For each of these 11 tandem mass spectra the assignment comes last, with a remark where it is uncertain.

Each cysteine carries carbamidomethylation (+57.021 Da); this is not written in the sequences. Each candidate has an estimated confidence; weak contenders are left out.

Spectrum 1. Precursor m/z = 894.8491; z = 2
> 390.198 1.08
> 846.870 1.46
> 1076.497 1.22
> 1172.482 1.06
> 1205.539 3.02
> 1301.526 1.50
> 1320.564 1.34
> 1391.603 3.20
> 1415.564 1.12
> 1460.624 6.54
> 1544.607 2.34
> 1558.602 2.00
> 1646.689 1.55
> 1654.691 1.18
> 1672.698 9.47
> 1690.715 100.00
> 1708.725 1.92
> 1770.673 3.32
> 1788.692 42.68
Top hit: TES(ph)ADESNRAEENEK
Confidence in the match: fairly high
Alternatives: T(ph)ESADESNRAEENEK, very low
These differ only in where the modification sits.
Precursor mass error: -0.6 ppm
Peak assignments under the best match: 1788.692 = precursor, 1460.624 = y13-H3PO4, 1391.603 = y12, 1205.539 = y10, 1544.607 = b14-H3PO4, 1558.602 = y13, 1301.526 = b12-H3PO4, 1320.564 = y11, 1076.497 = y9, 1415.564 = b13-H3PO4, 390.198 = y3, 1172.482 = b11-H3PO4

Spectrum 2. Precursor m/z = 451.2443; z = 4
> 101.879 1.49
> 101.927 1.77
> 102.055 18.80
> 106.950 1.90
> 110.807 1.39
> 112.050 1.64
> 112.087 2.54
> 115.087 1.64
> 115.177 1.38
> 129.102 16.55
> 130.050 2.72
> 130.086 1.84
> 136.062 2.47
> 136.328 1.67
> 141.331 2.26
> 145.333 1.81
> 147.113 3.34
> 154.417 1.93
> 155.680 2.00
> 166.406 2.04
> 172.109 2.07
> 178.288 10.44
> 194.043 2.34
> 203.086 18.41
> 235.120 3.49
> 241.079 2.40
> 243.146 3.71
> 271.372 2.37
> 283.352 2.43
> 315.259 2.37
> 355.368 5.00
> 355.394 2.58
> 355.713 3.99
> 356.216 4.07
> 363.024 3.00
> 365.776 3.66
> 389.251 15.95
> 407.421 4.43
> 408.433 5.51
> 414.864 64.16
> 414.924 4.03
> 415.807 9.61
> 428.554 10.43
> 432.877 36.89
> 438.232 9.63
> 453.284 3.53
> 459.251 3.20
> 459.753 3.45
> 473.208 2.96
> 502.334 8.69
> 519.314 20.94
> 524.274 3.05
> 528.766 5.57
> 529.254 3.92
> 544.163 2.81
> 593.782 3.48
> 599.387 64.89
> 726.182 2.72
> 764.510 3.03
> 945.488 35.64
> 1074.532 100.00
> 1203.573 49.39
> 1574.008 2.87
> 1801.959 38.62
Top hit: KRPHPEEAEEPINKK
Confidence in the match: high
Precursor mass error: -0.1 ppm
Peak assignments: 1074.532 = b9, 599.387 = y5, 1203.573 = b10, 1801.959 = precursor, 945.488 = b8, 519.314 = b4, 102.055 = imm. E, 129.102 = y1-H2O, 389.251 = y3, 428.554 = y11^3, 502.334 = y4, 528.766 = b9-H2O^2, 355.713 = y6-H2O^2, 529.254 = b9-NH3^2, 243.146 = int NK, 453.284 = int PINK, 235.120 = int PH, 593.782 = b10-NH3^2, 147.113 = y1, 112.087 = imm. R-NH3, 130.086 = y1-NH3

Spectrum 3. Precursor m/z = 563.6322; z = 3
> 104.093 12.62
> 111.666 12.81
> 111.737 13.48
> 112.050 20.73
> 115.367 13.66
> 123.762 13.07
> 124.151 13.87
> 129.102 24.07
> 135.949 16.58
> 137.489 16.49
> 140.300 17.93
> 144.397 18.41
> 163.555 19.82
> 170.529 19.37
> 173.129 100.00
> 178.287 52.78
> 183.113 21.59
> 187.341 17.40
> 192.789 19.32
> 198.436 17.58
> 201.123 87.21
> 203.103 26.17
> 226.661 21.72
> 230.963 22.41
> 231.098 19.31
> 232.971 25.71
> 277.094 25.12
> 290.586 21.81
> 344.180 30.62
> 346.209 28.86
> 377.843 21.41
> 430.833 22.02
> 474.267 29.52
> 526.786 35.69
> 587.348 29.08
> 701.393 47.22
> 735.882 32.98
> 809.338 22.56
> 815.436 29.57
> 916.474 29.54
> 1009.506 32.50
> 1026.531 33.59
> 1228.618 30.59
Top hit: VTELTTQTNNLQQAK
Confidence in the match: high
Precursor mass error: +0.4 ppm
Peak assignments: 173.129 = a2, 201.123 = b2, 701.393 = y6, 1026.531 = y9-H2O, 735.882 = y13-H2O^2, 344.180 = int TEL, 1228.618 = y11-H2O, 815.436 = y7, 916.474 = y8, 474.267 = y4, 587.348 = y5, 346.209 = y3, 203.103 = int TT, 129.102 = y1-H2O, 183.113 = b2-H2O, 231.098 = int TE

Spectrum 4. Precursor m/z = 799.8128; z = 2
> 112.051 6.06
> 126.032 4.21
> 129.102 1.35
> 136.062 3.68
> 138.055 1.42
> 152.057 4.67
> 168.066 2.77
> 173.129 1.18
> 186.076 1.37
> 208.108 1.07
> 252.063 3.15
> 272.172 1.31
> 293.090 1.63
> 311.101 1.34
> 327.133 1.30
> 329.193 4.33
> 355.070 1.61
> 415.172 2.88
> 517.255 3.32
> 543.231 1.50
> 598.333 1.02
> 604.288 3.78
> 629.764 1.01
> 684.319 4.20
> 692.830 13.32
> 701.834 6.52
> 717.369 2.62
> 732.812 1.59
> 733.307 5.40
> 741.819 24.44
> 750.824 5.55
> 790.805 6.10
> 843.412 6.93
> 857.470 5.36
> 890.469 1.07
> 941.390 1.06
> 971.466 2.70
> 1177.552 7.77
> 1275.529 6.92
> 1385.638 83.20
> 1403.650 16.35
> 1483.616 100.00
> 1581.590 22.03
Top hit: QPS(ph)HQGS(ph)ISGMGPR
Confidence in the match: fairly high
Precursor mass error: +0.1 ppm
Peak assignments: 843.412 = y9-H3PO4, 1275.529 = y12-H3PO4, 790.805 = precursor-H2O^2, 750.824 = precursor-H3PO4^2, 329.193 = y3, 604.288 = y6, 517.255 = y5, 971.466 = y10-H3PO4, 717.369 = y7, 272.172 = y2, 208.108 = b2-H2O, 941.390 = y9

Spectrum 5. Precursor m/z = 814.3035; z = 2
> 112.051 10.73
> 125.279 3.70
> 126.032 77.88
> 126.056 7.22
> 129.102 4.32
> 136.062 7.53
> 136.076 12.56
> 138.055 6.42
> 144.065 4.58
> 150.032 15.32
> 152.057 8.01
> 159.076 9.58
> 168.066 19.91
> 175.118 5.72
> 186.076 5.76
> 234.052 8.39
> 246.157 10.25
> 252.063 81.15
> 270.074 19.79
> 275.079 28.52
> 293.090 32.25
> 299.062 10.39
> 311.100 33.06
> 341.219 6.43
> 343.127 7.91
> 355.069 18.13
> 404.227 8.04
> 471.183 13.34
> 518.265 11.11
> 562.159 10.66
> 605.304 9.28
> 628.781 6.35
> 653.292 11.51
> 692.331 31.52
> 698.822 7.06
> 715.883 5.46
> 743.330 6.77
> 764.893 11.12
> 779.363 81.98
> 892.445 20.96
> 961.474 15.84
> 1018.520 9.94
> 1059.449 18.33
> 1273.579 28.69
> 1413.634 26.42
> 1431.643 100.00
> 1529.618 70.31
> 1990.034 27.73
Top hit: SAS(ph)DQS(ph)LSSSNSAAR
Confidence in the match: fairly high
Alternatives: S(ph)ASDQS(ph)LSSSNSAAR, very low
These differ only in where the modification sits.
Precursor mass error: +0.0 ppm
Peak assignments under the best match: 779.363 = y8, 692.331 = y7, 892.445 = y9, 1059.449 = y10, 961.474 = y10-H3PO4, 471.183 = b5-H3PO4, 518.265 = y5, 246.157 = y2, 159.076 = b2, 605.304 = y6, 404.227 = y4, 343.127 = b4-H3PO4, 175.118 = y1

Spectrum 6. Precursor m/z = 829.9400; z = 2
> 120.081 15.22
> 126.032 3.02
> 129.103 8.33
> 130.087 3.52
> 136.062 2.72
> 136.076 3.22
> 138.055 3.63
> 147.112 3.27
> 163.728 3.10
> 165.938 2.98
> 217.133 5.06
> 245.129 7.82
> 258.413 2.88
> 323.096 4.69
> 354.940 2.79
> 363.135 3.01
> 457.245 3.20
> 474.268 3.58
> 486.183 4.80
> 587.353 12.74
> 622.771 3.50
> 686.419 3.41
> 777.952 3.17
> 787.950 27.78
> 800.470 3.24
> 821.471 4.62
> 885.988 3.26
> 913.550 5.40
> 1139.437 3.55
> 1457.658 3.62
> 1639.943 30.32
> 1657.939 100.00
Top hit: FPSEGDLLNVLNNVK
Confidence in the match: high
Precursor mass error: -1.3 ppm
Peak assignments: 120.081 = imm. F, 587.353 = y5, 129.103 = y1-H2O, 245.129 = b2, 913.550 = y8, 217.133 = a2, 486.183 = int PSEGD, 474.268 = y4, 130.087 = y1-NH3, 686.419 = y6, 147.112 = y1, 800.470 = y7, 457.245 = y4-NH3

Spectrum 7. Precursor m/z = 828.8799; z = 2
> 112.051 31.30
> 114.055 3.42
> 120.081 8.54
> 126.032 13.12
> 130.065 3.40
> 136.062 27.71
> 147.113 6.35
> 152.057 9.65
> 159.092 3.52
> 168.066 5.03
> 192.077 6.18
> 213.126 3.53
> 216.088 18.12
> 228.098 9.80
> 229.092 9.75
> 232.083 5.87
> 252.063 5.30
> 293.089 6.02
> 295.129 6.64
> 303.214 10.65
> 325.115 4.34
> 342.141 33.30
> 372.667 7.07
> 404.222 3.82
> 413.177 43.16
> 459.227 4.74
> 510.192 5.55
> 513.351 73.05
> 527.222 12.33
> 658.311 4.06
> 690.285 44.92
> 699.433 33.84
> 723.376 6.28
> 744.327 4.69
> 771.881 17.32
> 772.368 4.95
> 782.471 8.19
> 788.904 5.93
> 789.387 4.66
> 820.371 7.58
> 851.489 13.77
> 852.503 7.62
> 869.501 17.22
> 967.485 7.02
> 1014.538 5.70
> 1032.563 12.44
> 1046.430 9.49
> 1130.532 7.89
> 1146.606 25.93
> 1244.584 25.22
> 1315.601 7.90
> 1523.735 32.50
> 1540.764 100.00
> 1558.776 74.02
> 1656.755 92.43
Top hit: (ac)-ANNANYST(ph)WPIRK
Confidence in the match: fairly high
Alternatives: (ac)-ANNANYS(ph)TWPIRK, very low
These differ only in where the modification sits.
Precursor mass error: -0.3 ppm
Peak assignments under the best match: 1656.755 = precursor, 513.351 = y4, 690.285 = b6, 413.177 = b4, 699.433 = y5, 342.141 = b3, 1146.606 = y9-H3PO4, 1244.584 = y9, 869.501 = y7-H3PO4, 1032.563 = y8-H3PO4, 527.222 = b5, 303.214 = y2, 228.098 = b2, 229.092 = int NN, 1046.430 = b9-H3PO4, 782.471 = y6-H3PO4, 1130.532 = y8, 820.371 = precursor-NH3^2, 967.485 = y7, 147.113 = y1, 723.376 = y12-H3PO4^2, 510.192 = b5-NH3, 325.115 = b3-NH3, 658.311 = y10^2, 159.092 = imm. W, 114.055 = b1

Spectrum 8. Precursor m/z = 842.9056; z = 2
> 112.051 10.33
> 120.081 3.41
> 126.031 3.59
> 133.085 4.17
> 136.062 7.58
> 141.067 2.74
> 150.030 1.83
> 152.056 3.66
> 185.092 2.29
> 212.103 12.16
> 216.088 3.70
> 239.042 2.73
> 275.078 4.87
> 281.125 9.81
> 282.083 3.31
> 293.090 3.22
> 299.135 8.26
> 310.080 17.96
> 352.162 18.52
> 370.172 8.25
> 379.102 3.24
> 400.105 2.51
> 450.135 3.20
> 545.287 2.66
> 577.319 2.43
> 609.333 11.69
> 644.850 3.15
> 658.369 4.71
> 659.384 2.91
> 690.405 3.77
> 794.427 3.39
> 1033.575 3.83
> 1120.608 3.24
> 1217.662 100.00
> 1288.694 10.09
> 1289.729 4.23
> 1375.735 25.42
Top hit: S(ph)AASAPSTEILTELSK
Confidence in the match: high
Precursor mass error: -0.1 ppm
Peak assignments: 1217.662 = y11, 1375.735 = y13, 310.080 = b3, 212.103 = b3-H3PO4, 609.333 = y11^2, 1288.694 = y12, 299.135 = b4-H3PO4, 370.172 = b5-H3PO4, 1033.575 = y9, 690.405 = y6, 282.083 = a3, 1120.608 = y10, 379.102 = b4-H2O, 450.135 = b5-H2O, 644.850 = y12^2, 141.067 = b2-H3PO4, 239.042 = b2, 577.319 = y5, 185.092 = int PS

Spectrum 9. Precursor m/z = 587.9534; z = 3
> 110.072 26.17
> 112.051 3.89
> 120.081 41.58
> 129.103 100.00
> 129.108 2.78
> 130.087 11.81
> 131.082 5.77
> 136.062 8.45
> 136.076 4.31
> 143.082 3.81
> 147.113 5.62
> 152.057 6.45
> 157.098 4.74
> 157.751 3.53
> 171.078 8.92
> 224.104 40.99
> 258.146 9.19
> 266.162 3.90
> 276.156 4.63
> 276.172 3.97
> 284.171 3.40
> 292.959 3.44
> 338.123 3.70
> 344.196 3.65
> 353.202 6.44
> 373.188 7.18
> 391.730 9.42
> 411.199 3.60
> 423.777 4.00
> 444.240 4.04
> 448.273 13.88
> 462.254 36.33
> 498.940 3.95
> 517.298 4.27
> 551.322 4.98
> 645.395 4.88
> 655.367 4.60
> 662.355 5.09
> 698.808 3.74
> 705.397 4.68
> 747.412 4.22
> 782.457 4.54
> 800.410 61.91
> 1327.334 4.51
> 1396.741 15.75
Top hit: S(ph)TPSADLDIHKEIQK
Confidence in the match: low
Alternatives: ST(ph)PSADLDIHKEIQK, low
These differ only in where the modification sits.
Peak assignments under the best match: 129.103 = y1-H2O, 110.072 = imm. H, 1396.741 = y12, 448.273 = y7^2, 130.087 = y1-NH3, 391.730 = y6^2, 258.146 = y2-NH3, 171.078 = b2-H3PO4, 147.113 = y1, 645.395 = y5, 655.367 = y11^2, 782.457 = y6, 517.298 = y4, 747.412 = y13^2

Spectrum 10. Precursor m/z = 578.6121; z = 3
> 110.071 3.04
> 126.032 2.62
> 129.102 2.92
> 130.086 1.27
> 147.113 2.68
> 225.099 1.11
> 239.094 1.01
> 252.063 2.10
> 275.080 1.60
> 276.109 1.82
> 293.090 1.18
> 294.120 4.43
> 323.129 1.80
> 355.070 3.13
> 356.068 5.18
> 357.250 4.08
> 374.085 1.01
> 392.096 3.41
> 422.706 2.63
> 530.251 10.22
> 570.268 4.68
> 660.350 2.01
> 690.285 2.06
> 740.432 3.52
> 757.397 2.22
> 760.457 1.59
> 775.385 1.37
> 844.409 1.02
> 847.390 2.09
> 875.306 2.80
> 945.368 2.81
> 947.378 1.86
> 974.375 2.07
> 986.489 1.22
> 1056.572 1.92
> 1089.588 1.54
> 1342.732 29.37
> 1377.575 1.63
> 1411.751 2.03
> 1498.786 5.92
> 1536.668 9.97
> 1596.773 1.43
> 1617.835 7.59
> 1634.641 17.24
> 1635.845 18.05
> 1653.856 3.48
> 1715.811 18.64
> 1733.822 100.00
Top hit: HSS(ph)PRDDVTSSKPIK
Confidence in the match: high
Precursor mass error: -0.0 ppm
Peak assignments: 1733.822 = precursor, 1342.732 = y12, 1498.786 = y14-H3PO4, 294.120 = b3-H3PO4, 357.250 = y3, 392.096 = b3, 110.071 = imm. H, 129.102 = y1-H2O, 875.306 = b7, 147.113 = y1, 974.375 = b8, 1411.751 = y13-H3PO4, 323.129 = b5^2, 1377.575 = b12, 760.457 = y7, 1089.588 = y10, 1596.773 = y14, 130.086 = y1-NH3, 225.099 = b2, 374.085 = b3-H2O

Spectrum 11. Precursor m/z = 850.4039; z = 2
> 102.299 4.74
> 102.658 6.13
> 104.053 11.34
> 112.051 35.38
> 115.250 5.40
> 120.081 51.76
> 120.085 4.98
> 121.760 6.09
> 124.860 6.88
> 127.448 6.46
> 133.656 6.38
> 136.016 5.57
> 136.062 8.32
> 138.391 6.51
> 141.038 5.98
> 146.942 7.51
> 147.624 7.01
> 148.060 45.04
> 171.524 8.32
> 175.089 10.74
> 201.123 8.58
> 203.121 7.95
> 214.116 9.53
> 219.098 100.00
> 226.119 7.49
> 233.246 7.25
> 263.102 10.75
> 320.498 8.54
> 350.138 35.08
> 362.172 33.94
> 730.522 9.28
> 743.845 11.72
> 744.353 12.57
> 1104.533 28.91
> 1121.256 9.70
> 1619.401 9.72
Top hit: GSVNYNQLIDFVMAE
Confidence in the match: fairly high
Precursor mass error: +0.5 ppm
Peak assignments: 219.098 = y2, 120.081 = imm. F, 148.060 = y1, 350.138 = y3, 362.172 = int DFV, 1104.533 = b10, 104.053 = imm. M, 263.102 = int DF, 214.116 = int VN, 226.119 = b3-H2O

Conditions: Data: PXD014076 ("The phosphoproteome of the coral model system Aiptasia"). Source organism: Exaiptasia diaphana. Phosphoproteomics of the sea anemone Aiptasia comparing aposymbiotic (symbiont-free) and symbiotic anemones. Protein cleavage by trypsin. The software merged each recognised isotope cluster into one peak at charge 1.